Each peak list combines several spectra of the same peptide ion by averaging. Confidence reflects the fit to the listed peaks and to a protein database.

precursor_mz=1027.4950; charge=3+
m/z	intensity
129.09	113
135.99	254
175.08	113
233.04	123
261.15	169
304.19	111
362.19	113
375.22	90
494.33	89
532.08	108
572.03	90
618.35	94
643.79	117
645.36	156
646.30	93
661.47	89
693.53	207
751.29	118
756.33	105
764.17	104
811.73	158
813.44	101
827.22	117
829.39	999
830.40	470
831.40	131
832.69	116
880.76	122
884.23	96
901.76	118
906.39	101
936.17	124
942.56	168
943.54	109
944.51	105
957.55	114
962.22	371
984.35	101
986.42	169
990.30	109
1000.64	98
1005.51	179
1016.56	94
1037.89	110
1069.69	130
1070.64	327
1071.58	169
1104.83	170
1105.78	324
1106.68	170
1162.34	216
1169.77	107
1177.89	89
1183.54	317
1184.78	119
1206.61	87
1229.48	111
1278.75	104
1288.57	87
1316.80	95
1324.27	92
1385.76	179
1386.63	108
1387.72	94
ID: LPSSFLPDEDQGVFMTM(+15.99)VQLPAGATQER (very likely, 85%); alternatively LPSSFLPDEDQGVFM(+15.99)TMVQLPAGATQER (long shot, 10%)
Mods: oxidation on M17
Chemical formula: C134H210N34O45S2
Calculated mass: 3079.4631 Da
Intensity explained: 36%
Bonds covered: 13 of 27
Peak labels for the first candidate:
129.09	113	unassigned
135.99	254	unassigned
175.08	113	y1
233.04	123	unassigned
261.15	169	unassigned
304.19	111	y2
362.19	113	unassigned
375.22	90	unassigned
494.33	89	unassigned
532.08	108	unassigned
572.03	90	unassigned
618.35	94	unassigned
643.79	117	unassigned
645.36	156	b6
646.30	93	unassigned
661.47	89	y6
693.53	207	unassigned
751.29	118	unassigned
756.33	105	unassigned
764.17	104	unassigned
811.73	158	unassigned
813.44	101	unassigned
827.22	117	unassigned
829.39	999	y8
830.40	470	y8 13C
831.40	131	unassigned
832.69	116	b15^2
880.76	122	unassigned
884.23	96	unassigned
901.76	118	unassigned
906.39	101	unassigned
936.17	124	unassigned
942.56	168	y9
943.54	109	y9 13C
944.51	105	unassigned
957.55	114	unassigned
962.22	371	unassigned
984.35	101	unassigned
986.42	169	b9
990.30	109	unassigned
1000.64	98	unassigned
1005.51	179	unassigned
1016.56	94	unassigned
1037.89	110	unassigned
1069.69	130	unassigned
1070.64	327	y10
1071.58	169	y10 13C
1104.83	170	unassigned
1105.78	324	unassigned
1106.68	170	unassigned
1162.34	216	unassigned
1169.77	107	y11
1177.89	89	unassigned
1183.54	317	unassigned
1184.78	119	unassigned
1206.61	87	unassigned
1229.48	111	b11
1278.75	104	unassigned
1288.57	87	unassigned
1316.80	95	y12
1324.27	92	unassigned
1385.76	179	b13
1386.63	108	b13 13C
1387.72	94	unassigned

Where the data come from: The sample was obtained from Escherichia coli. The spectra were recorded with HCD fragmentation. Fragment masses are of low resolution, good to about 0.5 m/z.